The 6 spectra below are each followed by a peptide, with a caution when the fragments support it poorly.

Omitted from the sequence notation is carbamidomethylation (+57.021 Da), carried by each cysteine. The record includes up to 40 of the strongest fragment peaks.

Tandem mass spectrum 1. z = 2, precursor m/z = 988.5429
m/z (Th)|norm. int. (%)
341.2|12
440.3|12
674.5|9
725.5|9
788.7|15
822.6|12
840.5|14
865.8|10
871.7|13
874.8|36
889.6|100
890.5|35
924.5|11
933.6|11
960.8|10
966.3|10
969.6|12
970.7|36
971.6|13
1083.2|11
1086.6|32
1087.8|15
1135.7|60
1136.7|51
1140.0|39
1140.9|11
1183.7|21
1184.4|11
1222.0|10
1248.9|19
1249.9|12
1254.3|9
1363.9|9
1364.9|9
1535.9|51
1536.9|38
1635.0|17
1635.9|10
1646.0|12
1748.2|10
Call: no peptide assigned

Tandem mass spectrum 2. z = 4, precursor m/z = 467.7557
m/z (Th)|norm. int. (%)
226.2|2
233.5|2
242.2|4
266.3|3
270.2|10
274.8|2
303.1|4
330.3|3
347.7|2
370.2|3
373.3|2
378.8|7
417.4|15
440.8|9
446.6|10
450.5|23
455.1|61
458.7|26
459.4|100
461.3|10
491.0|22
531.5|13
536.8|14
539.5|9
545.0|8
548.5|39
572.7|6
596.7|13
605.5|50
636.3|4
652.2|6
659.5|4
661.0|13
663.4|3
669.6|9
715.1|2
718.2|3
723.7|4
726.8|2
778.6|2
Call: RLFNQNDSVKYDKLK
P(correct): 0.85
Modifications: none | Monoisotopic mass: 1866.9952 Da | Share of listed intensity explained: 34% | From protein: 5-methyltetrahydropteroyltriglutamate--homocysteine methyltransferase (metE, A6QE38) | Position in protein: 356-370
Ion assignments: {"y8++": 491.0, "y9++": 548.5, "y10++": 605.5, "y11++": 669.6, "y12++": 726.8, "b2": 270.2, "b3": 417.4, "b4": 531.5, "b4++": 266.3, "b5": 659.5, "b5++": 330.3, "y9-H2O++": 539.5}

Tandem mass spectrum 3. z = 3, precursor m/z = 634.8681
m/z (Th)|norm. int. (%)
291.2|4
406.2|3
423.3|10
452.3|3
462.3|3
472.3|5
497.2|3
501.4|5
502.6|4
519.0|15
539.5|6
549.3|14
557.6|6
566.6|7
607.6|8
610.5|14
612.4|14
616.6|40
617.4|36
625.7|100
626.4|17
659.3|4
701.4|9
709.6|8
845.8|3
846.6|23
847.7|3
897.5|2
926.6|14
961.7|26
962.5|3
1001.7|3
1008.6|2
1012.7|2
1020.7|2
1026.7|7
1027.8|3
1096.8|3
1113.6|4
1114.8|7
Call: unassigned

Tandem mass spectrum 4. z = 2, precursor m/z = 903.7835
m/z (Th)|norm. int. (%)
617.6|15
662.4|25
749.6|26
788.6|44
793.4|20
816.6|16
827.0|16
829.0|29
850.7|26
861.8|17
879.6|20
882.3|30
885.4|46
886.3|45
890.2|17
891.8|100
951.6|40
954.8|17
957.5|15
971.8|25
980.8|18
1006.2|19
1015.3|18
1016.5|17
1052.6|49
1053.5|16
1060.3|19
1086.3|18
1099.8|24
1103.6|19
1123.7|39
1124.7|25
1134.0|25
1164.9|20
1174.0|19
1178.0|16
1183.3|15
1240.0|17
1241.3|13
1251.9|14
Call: unidentified

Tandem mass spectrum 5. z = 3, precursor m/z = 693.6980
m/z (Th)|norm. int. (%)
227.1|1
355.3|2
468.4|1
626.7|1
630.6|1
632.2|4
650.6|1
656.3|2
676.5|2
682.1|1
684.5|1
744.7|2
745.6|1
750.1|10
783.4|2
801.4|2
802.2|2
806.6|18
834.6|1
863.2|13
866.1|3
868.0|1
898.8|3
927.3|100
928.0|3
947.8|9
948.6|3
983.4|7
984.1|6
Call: ILGAILFEQTMDREVESK
P(correct): 0.90
Modifications: none | Monoisotopic mass: 2078.0718 Da | Share of listed intensity explained: 75% | From protein: Fructose-bisphosphate aldolase class 1 (fda, A6QK93) | Position in protein: 68-85
Ion assignments: {"y12++": 750.1, "y13++": 806.6, "y14++": 863.2, "y15++": 898.8, "y16++": 927.3, "y17++": 983.4, "y17+++": 656.3}

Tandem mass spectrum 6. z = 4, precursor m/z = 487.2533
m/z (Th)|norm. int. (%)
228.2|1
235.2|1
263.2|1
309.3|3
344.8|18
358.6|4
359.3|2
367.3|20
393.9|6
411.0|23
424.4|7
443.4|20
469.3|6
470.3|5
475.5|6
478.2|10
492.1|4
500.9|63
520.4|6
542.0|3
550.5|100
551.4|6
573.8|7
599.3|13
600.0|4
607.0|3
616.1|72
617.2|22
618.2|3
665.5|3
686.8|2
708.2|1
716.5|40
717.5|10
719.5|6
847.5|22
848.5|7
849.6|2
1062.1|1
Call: [-17.0265]-QGTHLPVMVDVTHSTGRK
P(correct): 0.90
Modifications: cyclisation to pyroglutamate on the N-terminus | Monoisotopic mass: 1944.9840 Da | Share of listed intensity explained: 78% | From protein: DAHP synthetase-chorismate mutase (NWMN_1630, A0A0H3K927) | Position in protein: 284-301
Ion assignments: {"y7++": 393.9, "y9++": 500.9, "y10++": 550.5, "y10+++": 367.3, "y11++": 616.1, "y11+++": 411.0, "y12++": 665.5, "b5": 520.4, "b6++": 309.3, "b7": 716.5, "b8": 847.5, "b8++": 424.4, "b6-H2O": 599.3, "y8++ or y4-H2O": 443.4, "b7 isotope": 717.5, "b8 isotope": 848.5}

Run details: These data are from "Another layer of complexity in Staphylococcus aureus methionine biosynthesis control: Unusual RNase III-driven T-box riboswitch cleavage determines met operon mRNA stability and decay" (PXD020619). The sample comes from Staphylococcus aureus subsp. aureus str. Newman. Protein digestion was performed with trypsin. Fragment m/z values are accurate only to about 0.5.